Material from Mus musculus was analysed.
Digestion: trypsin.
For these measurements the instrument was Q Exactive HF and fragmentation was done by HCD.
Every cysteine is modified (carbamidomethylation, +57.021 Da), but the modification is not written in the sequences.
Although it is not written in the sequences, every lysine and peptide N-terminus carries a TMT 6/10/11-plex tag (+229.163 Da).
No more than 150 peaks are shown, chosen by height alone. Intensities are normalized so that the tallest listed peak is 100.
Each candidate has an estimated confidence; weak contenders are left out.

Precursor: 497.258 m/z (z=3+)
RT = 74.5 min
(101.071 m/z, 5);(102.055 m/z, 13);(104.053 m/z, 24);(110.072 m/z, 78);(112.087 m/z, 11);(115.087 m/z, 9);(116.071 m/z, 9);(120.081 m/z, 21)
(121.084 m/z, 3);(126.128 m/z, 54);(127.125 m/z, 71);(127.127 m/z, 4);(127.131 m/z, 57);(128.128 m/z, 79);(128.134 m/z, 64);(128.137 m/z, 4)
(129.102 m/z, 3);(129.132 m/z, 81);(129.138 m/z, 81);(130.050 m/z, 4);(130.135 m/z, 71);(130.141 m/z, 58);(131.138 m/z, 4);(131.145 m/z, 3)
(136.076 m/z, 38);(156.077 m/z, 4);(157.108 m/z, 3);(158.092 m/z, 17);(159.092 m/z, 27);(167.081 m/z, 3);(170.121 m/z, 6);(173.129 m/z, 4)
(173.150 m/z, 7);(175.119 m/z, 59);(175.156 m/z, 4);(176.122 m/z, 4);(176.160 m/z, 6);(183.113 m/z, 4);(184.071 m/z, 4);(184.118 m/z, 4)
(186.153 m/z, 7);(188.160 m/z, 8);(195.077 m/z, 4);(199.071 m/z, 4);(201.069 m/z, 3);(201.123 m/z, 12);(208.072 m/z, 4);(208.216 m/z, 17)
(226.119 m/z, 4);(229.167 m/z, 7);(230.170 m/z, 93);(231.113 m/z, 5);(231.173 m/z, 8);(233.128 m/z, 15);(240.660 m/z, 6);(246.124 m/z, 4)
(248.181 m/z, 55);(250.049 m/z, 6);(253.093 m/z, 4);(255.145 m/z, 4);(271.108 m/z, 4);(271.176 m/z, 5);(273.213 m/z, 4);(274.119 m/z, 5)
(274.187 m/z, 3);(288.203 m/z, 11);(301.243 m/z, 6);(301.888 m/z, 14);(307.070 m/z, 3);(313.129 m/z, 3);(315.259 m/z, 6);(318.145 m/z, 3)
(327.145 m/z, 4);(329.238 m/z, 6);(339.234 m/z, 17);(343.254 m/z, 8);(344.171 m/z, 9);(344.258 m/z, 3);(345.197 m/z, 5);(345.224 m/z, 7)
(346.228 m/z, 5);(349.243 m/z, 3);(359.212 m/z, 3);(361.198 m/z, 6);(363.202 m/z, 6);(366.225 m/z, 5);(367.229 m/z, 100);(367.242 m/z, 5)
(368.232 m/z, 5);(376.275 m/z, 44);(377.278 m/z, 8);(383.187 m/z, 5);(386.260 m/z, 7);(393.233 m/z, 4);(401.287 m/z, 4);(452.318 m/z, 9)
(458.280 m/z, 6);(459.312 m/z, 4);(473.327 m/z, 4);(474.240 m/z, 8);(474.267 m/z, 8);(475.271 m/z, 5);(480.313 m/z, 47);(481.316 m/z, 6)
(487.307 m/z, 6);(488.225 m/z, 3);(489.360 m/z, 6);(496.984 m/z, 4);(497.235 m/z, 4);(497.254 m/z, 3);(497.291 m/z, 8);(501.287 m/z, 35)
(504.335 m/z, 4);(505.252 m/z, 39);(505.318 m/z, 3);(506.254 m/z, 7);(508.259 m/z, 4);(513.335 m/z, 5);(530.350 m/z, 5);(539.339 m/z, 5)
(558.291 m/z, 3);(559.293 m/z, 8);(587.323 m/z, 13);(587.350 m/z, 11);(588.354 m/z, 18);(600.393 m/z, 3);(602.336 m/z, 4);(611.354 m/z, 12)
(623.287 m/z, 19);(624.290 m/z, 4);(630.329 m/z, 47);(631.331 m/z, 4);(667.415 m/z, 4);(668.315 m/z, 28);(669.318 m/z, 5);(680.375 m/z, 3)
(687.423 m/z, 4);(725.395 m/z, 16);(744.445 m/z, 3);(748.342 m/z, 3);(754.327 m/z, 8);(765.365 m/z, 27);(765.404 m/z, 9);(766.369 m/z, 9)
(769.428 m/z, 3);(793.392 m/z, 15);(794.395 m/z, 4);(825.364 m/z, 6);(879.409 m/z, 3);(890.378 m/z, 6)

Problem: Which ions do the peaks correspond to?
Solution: 104.053 immonium M, 110.072 immonium H, 112.087 immonium R-NH3, 126.128 reporter ion, 127.125 reporter ion, 127.127 reporter ion, 127.131 reporter ion, 128.128 reporter ion, 128.134 reporter ion, 128.137 reporter ion, 129.132 reporter ion, 129.138 reporter ion, 130.135 reporter ion, 130.141 reporter ion, 131.138 reporter ion, 131.145 reporter ion, 136.076 immonium Y, 157.108 y1-H2O, 158.092 y1-NH3, 159.092 immonium W, 175.119 y1, 176.122 y1 13C, 230.170 tag ion, 231.173 tag ion 13C, 240.660 b2 2+, 246.124 internal SW-CO, 274.119 internal SW, 318.145 internal PYG, 339.234 a1, 344.171 y2-NH3, 361.198 y2, 363.202 b4 2+, 367.229 b1, 368.232 b1 13C, 383.187 y6 2+, 452.318 a2, 480.313 b2, 481.316 b2 13C, 488.225 y4-NH3, 497.254 parent 3+, 505.252 y4, 506.254 y4 13C, 611.354 b3, 668.315 y5, 669.318 y5 13C, 725.395 b4, 748.342 y6-NH3, 765.365 y6, 766.369 y6 13C, 879.409 y7

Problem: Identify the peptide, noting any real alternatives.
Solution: HLMNPYGSWR
Reliability: high
Also possible: none close

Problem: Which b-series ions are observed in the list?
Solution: b1, b2, b3 and b4.